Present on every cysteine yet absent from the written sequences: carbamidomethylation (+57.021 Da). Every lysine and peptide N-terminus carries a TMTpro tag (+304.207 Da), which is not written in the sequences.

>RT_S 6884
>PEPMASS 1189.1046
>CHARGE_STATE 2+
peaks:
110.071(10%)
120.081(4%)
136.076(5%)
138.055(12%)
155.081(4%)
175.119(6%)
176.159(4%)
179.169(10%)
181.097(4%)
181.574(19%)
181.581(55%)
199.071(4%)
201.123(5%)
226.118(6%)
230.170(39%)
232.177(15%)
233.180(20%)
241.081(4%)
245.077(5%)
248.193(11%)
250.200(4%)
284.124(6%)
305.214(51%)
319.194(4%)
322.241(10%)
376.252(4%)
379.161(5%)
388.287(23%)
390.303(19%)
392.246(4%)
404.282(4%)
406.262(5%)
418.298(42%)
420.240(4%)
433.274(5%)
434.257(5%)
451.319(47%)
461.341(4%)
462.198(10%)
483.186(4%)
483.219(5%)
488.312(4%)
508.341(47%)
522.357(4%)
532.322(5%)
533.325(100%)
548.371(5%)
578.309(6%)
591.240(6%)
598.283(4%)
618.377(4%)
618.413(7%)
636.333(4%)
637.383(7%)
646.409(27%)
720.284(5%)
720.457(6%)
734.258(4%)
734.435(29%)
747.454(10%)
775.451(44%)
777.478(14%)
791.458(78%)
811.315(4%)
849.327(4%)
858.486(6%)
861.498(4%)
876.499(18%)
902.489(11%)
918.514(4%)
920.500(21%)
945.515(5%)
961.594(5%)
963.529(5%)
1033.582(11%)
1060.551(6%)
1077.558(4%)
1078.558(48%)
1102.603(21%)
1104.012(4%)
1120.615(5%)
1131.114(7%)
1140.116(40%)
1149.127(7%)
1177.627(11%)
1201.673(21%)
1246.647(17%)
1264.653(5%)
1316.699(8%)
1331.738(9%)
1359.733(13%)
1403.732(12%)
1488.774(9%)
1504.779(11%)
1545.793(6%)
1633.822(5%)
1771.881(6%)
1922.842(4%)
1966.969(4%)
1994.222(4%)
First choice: LDIETSDVS[Phospho]LEGPEGK
ID confidence: high
Mods: phosphorylation on S9 | Precursor mass error: -0.5 ppm | Intensity explained: 63% | Bonds covered: 15 of 15 | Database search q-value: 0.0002 | Organism: Mus musculus | Measured neutral mass: 2376.195 Da
Fragment matches: y1 at 451.319, y2 at 508.341, y3 at 637.383, y4 at 734.435, y5 at 791.458, y6 at 920.500, y7 at 1033.582, b1 at 418.298, b2 at 533.325, b3 at 646.409, b4 at 775.451, b5 at 876.499, b6 at 963.529, b7 at 1078.558, b8 at 1177.627, y6-H2O at 902.489, y8-H3PO4 at 1102.603, y9-H3PO4 at 1201.673, y10-H3PO4 at 1316.699, y11-H3PO4 at 1403.732, y12-H3PO4 at 1504.779, y13-H3PO4 at 1633.822, b5-H2O at 858.486, b6-H2O at 945.515, b7-H2O at 1060.551, b9-H3PO4 at 1246.647, b10-H3PO4 at 1359.733, b11-H3PO4 at 1488.774, b12-H3PO4 at 1545.793, b14-H3PO4 at 1771.881, a1 at 390.303, a3 at 618.413, a4 at 747.454, prec-H3PO4^2 at 1140.116, internal-GP at 155.081, internal-EGP at 284.124, tag ion at 305.214

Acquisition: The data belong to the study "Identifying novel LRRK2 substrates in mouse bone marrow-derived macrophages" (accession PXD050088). Taxon: Mus musculus. Recorded for this sample: material: bone marrow-derived macrophages. The digest was prepared with trypsin. Acquisition: HCD on Orbitrap Eclipse.